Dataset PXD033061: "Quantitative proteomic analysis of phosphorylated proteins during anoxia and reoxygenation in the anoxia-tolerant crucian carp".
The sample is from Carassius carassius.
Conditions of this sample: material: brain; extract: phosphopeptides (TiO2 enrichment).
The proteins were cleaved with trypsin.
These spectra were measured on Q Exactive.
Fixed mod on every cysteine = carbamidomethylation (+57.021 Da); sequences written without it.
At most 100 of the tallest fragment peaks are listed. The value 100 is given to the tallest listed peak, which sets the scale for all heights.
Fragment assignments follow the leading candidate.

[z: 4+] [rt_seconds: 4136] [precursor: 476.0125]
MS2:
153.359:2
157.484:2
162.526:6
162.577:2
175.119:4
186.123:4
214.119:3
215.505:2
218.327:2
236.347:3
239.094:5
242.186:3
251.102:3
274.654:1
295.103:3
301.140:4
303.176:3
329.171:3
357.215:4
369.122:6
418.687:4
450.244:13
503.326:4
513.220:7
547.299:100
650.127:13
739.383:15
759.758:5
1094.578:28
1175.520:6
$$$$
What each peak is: 547.299: y4+; 1094.578: b11+; 450.244: y3+; 357.215: b3+; 175.119: y1+; 186.123: int. KG; 242.186: b2+; 303.176: y2+
Matches:
1. LKDPEKGSAPAFLPFQR (90%)
Mods: none | Mass error: +0.1 ppm | Cleavages seen: 7 of 16 | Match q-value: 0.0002 | From protein: Negative elongation factor E (nelfe, A0A6P6RGE8) | Order not shown by the fragments: L1-K2, P4-A11, F12-L13